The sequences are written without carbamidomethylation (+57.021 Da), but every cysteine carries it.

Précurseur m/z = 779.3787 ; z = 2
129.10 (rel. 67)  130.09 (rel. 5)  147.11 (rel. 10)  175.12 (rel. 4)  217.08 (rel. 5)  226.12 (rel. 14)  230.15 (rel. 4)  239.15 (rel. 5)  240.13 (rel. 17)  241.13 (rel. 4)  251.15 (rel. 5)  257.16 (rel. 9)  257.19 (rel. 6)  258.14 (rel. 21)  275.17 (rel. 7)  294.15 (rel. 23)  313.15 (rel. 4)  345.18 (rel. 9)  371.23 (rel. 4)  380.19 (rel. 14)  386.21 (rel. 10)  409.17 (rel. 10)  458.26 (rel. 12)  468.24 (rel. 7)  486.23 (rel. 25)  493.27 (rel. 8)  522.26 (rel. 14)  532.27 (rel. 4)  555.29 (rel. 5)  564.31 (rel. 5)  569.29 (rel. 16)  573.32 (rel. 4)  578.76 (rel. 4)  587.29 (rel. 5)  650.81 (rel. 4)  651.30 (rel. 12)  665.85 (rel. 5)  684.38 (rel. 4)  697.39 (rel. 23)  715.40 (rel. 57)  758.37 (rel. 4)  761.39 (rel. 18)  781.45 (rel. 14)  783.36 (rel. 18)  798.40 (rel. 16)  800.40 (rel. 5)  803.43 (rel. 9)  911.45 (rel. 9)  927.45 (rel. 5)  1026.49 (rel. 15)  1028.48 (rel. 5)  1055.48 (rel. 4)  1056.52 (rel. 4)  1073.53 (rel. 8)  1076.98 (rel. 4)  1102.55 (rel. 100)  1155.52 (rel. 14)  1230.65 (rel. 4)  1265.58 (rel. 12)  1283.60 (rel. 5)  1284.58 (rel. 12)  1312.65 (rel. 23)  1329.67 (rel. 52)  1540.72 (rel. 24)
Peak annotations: 147.11 is y1 +K | 275.17 is y2 +Q | 532.27 is y4 +EQ | 1329.67 is y11 | 486.23 is b4 | 783.36 is b7 +PAE | 911.45 is b8 +K | 1026.49 is b9 +D | 1155.52 is b10 +E | 1283.60 is b11 +Q | 129.10 is y1-H2O | 130.09 is y1-NH3 | 257.16 is y2-H2O | 258.14 is y2-NH3 | 386.21 is y3-NH3 | 758.37 is y6-NH3 | 1055.48 is y9-NH3 | 1312.65 is y11-NH3 | 1265.58 is b11-H2O
Best hit: (ac)-ADTRPAEKDEQQK
ID confidence: almost certain
Next best: none in contention
Molecular formula: C63H104N20O26
Calculated mass: 1556.7431 Da
Precursor error: -0.1 ppm
Share of listed intensity explained: 37%
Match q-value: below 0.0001
Observed mass: 1556.743 Da

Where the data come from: This one is from Schistosoma mansoni. Conditions of this sample: material: male posterior third (back end); time: adult, 45 days after mouse infection; sex: male. For digestion, trypsin was used.